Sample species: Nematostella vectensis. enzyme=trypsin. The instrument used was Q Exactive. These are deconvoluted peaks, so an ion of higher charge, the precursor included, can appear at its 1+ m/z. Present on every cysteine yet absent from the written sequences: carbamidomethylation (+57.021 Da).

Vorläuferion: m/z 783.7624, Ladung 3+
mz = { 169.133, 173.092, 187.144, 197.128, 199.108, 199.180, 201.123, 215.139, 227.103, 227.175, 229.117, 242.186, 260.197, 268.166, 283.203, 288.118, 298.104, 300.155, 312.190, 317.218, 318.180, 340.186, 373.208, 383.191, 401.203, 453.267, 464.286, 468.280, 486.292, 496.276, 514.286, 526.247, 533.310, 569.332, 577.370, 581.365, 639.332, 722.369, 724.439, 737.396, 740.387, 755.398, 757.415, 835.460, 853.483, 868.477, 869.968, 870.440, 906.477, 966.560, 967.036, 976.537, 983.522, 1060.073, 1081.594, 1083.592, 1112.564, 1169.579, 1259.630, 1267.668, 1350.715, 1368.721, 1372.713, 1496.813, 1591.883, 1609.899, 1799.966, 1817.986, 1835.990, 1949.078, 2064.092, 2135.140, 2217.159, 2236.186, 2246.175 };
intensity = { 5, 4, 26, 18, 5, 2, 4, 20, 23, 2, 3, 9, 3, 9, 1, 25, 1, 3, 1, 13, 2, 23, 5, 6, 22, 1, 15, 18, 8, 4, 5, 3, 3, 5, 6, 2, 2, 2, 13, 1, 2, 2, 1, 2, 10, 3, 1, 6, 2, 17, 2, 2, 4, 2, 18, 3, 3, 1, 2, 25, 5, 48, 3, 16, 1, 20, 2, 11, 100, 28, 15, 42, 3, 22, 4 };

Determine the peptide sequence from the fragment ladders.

The neutral mass of the precursor (m/z 783.7624, 3+) is 2348.265 Da.

y-ion ladder, read starting at the C-terminus, from H2O plus a proton (19.018):
y2 260.197: +241.179 = a mass that would fit K + L/I
y3 317.218: +57.021 = G
y4 464.286: +147.068 = F
y5 577.370: +113.084 = L/I
y6 724.439: +147.069 = F
y8 966.560: +242.121 = a mass that would fit E + L/I, or K + N, or N + Q
y9 1081.594: +115.034 = D
y10 1267.668: +186.074 = W
y11 1368.721: +101.053 = T
y13 1609.899: +241.178 = a mass that would fit K + L/I
y15 1835.990: +226.091 = a mass that would fit E + P
y16 1949.078: +113.088 = L/I
y17 2064.092: +115.014 = D
y18 2135.140: +71.048 = A
y19 2236.186: +101.046 = T
How far from the last y ion to MH+? 113.09 = L/I

The b ions, taken from the N-terminus, build up from a proton (1.007):
b2 215.139: +214.132 = a mass that would fit L/I + T
b(n) 401.203: +186.064 = a mass that would fit W, or A + D, or E + G
b(n) 514.286: +113.083 = L/I
b(n) 740.387: +226.101 = a mass that would fit E + P

Partial sequence: LTADL[226.101 Da][241.178 Da]TWD[242.121 Da]FLFG[241.179 Da]. Any L could be I.

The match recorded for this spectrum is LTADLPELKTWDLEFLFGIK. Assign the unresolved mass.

PE accounts for the 226.101 gap (calc. 226.095).
LK accounts for the 241.178 gap (calc. 241.179).
LE accounts for the 242.121 gap (calc. 242.127).
IK accounts for the 241.179 gap (calc. 241.179).
The whole peptide comes to 2348.267 Da, against 2348.265 measured.

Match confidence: secure, 99%
What each peak is:
* 260.197 = y2
* 317.218 = y3
* 464.286 = y4
* 577.370 = y5
* 724.439 = y6
* 966.560 = y8
* 1081.594 = y9
* 1267.668 = y10
* 1368.721 = y11
* 1609.899 = y13
* 869.968 = y14(2+)
* 1835.990 = y15
* 1949.078 = y16
* 2064.092 = y17
* 2135.140 = y18
* 2236.186 = y19
* 215.139 = b2
* 401.203 = b4
* 514.286 = b5
* 740.387 = b7
* 242.186 = y2-H2O
* 1350.715 = y11-H2O
* 1591.883 = y13-H2O
* 1817.986 = y15-H2O
* 197.128 = b2-H2O
* 268.166 = b3-H2O
* 383.191 = b4-H2O
* 496.276 = b5-H2O
* 722.369 = b7-H2O
* 835.460 = b8-H2O
* 187.144 = a2
* 373.208 = a4
* 486.292 = a5
* 173.092 = int TA
* 199.108 = int PE-CO
* 201.123 = int DL-CO
* 227.103 = int PE
* 229.117 = int DL
* 288.118 = int TAD
* 300.155 = int ADL
* 318.180 = int LFG
* 340.186 = int LPE
* 468.280 = int PELK
* 569.332 = int PELKT